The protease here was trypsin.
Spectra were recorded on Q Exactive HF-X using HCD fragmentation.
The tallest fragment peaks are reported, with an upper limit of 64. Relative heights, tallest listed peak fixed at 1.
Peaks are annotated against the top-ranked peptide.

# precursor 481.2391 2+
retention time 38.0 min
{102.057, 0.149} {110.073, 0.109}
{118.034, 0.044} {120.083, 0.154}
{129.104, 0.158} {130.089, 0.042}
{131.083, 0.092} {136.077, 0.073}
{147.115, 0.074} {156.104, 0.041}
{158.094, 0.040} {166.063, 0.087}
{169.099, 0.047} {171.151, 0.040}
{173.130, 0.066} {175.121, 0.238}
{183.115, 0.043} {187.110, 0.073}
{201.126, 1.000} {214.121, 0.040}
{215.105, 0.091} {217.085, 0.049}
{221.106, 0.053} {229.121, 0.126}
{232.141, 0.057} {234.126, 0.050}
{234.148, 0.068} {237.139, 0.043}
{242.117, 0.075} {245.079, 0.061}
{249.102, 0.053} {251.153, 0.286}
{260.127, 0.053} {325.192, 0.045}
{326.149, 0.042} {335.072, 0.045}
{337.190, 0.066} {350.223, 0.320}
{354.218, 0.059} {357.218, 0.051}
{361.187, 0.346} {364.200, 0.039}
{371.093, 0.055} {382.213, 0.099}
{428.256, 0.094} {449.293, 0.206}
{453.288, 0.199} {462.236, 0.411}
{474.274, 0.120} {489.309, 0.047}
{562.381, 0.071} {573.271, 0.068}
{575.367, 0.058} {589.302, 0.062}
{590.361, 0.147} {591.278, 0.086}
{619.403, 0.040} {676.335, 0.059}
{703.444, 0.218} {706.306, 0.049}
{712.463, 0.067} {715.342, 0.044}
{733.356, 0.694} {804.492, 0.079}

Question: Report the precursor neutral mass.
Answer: From (m/z − 1.00728) × 2 we get 960.464 Da.

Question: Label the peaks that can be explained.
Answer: E immonium 102.06; y1-NH3 158.09; y1 175.12; a2 201.13; b2 229.12; y2 232.14; y3 361.19; y4 474.27; y5 589.30; y6 676.34; y7-H2O 715.34; y7 733.36

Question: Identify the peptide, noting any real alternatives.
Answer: DIGSDLEGR, 99%
Probably co-isolated: IHVVLGNDETGER (3+, m/z 480.25): b2 251.15; b3 350.22; b4 449.29; y4 462.24; b5 562.38; y5 591.28; b6 619.40; y6 706.31